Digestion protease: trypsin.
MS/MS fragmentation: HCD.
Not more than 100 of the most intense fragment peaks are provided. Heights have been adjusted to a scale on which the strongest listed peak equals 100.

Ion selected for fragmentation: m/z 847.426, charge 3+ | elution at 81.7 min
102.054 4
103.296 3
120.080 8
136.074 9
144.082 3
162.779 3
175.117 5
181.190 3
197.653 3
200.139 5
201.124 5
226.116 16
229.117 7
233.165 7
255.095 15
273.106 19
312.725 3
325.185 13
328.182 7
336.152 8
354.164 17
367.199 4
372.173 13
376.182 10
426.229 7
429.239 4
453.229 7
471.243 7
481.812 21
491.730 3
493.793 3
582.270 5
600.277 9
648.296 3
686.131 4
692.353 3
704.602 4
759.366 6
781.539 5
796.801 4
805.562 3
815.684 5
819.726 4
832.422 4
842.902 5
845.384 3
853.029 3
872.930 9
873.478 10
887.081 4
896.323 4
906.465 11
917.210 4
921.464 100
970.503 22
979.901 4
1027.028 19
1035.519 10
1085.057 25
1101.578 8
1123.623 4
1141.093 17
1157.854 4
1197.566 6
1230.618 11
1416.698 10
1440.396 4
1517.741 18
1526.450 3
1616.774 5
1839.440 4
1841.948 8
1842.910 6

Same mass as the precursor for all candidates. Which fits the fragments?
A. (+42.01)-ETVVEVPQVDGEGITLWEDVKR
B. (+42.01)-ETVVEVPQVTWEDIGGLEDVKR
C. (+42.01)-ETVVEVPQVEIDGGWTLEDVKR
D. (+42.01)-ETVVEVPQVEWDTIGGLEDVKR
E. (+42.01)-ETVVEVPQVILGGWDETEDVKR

Candidate B. Matched fragment ions of the b and y series: 12 for A, 15 for B, 11 for C, 13 for D and 11 for E.

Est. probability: 99%
Fragment ions:
* 175.117 = y1
* 873.478 = y8
* 1101.578 = y10
* 1230.618 = y11
* 1416.698 = y12
* 1517.741 = y13
* 759.366 = y13++
* 872.930 = y15++
* 1841.948 = y16
* 921.464 = y16++
* 1035.519 = y18++
* 1085.057 = y19++
* 273.106 = b2
* 372.173 = b3
* 471.243 = b4
* 600.277 = b5
* 255.095 = b2-H2O
* 354.164 = b3-H2O
* 453.229 = b4-H2O
* 582.270 = b5-H2O
* 201.124 = internal-TV
* 226.116 = internal-PQ
* 229.117 = internal-VE
* 325.185 = internal-VPQ
* 328.182 = internal-VVE
* 426.229 = internal-PQVT
* 102.054 = imm(E)